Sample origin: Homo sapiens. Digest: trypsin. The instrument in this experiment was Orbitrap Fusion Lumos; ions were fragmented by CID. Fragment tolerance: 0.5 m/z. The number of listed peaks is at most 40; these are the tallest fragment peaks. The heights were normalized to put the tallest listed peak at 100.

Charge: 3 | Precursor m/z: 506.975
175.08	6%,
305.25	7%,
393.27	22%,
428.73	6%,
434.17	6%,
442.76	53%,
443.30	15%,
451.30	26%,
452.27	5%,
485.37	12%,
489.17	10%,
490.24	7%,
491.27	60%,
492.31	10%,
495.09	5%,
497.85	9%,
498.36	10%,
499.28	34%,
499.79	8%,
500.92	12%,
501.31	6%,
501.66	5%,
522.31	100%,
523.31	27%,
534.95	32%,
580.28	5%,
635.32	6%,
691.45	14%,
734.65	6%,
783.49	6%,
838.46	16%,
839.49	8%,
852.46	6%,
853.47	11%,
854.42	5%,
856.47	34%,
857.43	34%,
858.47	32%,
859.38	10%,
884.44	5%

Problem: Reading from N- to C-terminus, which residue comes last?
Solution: Lysine, symbol K.

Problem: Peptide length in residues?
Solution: The peptide is 8 residues long.

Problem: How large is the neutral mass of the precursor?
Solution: That works out to 1517.903 Da: (m/z − 1.00728) × 3.

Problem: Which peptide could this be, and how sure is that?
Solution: [+304.2071]-EHVDVIAK[+304.2071] (0.99)

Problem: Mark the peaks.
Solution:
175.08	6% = none,
305.25	7% = none,
393.27	22% = b4++,
428.73	6% = none,
434.17	6% = none,
442.76	53% = b5++,
443.30	15% = none,
451.30	26% = y1,
452.27	5% = y1 iso1,
485.37	12% = none,
489.17	10% = none,
490.24	7% = none,
491.27	60% = none,
492.31	10% = none,
495.09	5% = none,
497.85	9% = none,
498.36	10% = none,
499.28	34% = b6++,
499.79	8% = none,
500.92	12% = none,
501.31	6% = parent-H2O+++,
501.66	5% = none,
522.31	100% = y2,
523.31	27% = y2 iso1,
534.95	32% = b7++,
580.28	5% = none,
635.32	6% = y3,
691.45	14% = none,
734.65	6% = y4,
783.49	6% = none,
838.46	16% = none,
839.49	8% = none,
852.46	6% = none,
853.47	11% = none,
854.42	5% = none,
856.47	34% = none,
857.43	34% = none,
858.47	32% = none,
859.38	10% = none,
884.44	5% = b5

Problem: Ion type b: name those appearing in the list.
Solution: b4, b5, b6 and b7.